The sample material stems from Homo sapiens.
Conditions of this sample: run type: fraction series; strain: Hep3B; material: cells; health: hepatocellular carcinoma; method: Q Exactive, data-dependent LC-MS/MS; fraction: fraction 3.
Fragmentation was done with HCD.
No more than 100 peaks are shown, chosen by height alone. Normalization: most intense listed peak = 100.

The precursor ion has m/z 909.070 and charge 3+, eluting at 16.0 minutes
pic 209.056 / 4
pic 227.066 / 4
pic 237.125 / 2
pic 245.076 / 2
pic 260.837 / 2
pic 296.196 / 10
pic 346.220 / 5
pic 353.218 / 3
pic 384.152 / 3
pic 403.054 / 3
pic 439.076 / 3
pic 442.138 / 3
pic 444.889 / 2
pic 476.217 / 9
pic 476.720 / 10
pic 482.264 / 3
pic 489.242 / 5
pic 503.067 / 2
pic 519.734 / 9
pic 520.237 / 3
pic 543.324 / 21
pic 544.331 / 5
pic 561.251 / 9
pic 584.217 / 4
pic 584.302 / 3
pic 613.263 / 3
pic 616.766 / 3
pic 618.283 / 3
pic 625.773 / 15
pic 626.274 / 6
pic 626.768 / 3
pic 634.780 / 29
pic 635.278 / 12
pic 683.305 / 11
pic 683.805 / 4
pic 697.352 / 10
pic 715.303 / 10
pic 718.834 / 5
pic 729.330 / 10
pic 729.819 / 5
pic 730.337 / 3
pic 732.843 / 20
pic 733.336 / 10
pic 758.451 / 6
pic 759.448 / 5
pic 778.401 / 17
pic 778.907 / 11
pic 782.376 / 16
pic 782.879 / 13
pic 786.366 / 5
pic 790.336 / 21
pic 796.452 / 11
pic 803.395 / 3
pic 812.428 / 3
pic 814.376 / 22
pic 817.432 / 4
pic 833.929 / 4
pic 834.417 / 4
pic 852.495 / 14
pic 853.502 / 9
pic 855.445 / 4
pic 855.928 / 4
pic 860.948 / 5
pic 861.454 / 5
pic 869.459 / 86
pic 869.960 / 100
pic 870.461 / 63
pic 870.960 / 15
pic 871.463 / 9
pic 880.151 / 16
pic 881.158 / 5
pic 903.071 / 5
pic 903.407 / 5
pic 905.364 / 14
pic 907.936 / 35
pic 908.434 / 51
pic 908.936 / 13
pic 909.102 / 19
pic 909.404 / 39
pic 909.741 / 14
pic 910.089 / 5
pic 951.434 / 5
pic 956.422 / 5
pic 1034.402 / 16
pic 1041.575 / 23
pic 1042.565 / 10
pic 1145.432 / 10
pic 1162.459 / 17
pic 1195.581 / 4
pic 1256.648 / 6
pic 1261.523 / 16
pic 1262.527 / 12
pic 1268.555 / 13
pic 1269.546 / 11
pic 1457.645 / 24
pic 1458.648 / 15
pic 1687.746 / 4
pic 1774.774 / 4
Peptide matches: {"DREENAVHSTEPVVQEN[Deamidated]GDEAGEGR": 0.99}
Modifications: deamidation on N17 | Calculated mass: 2724.1859 Da | Protein's organism: Homo sapiens | Measured neutral mass: 2724.188 Da
Peak annotations:
int EN[Deamidated]-18 227.07
int EN[Deamidated] 245.08
int PVV 296.20
b3-17 384.15
b8^2 476.22
b8^2 iso1 476.72
y5 489.24
b9^2 519.73
b9^2 iso1 520.24
b10-18^2 561.25
y6 618.28
b11-18^2 625.77
b11-18^2 iso1 626.27
b11^2 634.78
b11^2 iso1 635.28
b12^2 683.31
b12^2 iso1 683.81
b6 715.30
y14^2 729.33
b13^2 732.84
b14^2 782.38
b14^2 iso1 782.88
y8 790.34
b7 814.38
parent-18^3 903.07
parent-18^3 iso1 903.41
y9 905.36
b8 951.43
y18^2 956.42
y10 1034.40
y11-17 1145.43
y11 1162.46
y12 1261.52
y12 iso1 1262.53
b11 1268.56
y14 1457.65
y14 iso1 1458.65
y16 1687.75
y17 1774.77